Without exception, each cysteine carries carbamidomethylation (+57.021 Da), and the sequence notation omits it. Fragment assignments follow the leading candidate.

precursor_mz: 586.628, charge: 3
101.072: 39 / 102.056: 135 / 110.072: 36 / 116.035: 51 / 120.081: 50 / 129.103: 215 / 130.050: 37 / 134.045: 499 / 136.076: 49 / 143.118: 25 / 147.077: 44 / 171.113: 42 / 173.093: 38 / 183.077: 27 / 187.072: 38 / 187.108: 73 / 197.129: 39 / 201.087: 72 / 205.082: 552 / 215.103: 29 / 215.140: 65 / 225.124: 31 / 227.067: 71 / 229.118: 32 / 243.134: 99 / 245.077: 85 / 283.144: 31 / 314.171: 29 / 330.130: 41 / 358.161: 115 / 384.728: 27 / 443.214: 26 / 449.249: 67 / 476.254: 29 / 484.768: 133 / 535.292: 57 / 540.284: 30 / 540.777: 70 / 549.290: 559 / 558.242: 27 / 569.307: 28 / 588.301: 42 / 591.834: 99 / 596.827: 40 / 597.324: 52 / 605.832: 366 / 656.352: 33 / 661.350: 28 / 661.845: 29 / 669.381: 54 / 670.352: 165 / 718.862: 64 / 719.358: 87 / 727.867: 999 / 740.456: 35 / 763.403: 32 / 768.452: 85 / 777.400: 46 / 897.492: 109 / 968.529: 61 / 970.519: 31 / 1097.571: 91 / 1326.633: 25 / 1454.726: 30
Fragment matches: 134.05 (y1 +D), 205.08 (y2 +A), 669.38 (b5), 768.45 (b6 +V), 384.73 (b6++), 897.49 (b7 +E), 449.25 (b7++), 968.53 (b8 +A), 484.77 (b8++), 1097.57 (b9 +E), 549.29 (b9++), 605.83 (b10++ +L), 670.35 (b11++ +E), 1454.73 (b12 +D), 727.87 (b12++), 777.40 (b13++ +V), 116.04 (y1-H2O), 187.07 (y2-H2O), 120.08 (b2-H2O++), 476.25 (b8-NH3++), 540.28 (b9-H2O++), 540.78 (b9-NH3++), 596.83 (b10-H2O++), 597.32 (b10-NH3++), 661.35 (b11-H2O++), 661.85 (b11-NH3++), 718.86 (b12-H2O++), 719.36 (b12-NH3++), 740.46 (a6), 143.12 (int(VA-CO)), 171.11 (int(VA)), 173.09 (int(EA-CO)), 183.08 (int(EA-H2O)), 187.11 (int(DV-CO)), 201.09 (int(EA)), 215.10 (int(DV)), 215.14 (int(EL-CO)), 225.12 (int(EL-H2O)), 227.07 (int(ED-H2O)), 229.12 (int(VE)), 243.13 (int(EL)), 245.08 (int(ED)), 314.17 (int(AEL)), 330.13 (int(EAE)), 358.16 (int(LED)), 443.21 (int(EAEL)), 101.07 (imm. Q), 102.06 (imm. E)
Shortlist:
#1 KQRQQVEAELEDVAD [99%]
Modified residues: none
Calculated monoisotopic mass: 1756.8592 Da
Intensity explained: 87%
Neutral mass: 1756.862 Da
Stretches of unproven order: K1-Q5

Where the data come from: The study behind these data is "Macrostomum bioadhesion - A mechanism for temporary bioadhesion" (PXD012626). Species sampled: Macrostomum lignano. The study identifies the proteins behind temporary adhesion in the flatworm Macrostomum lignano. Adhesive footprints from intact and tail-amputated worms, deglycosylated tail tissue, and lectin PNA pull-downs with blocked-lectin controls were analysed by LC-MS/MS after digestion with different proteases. Sample conditions: strain: DV1; material: tail tissue; extract: deglycosylated. The peptides come from proteins digested with Lys-N. The spectra come from Q Exactive, and fragmentation was by HCD.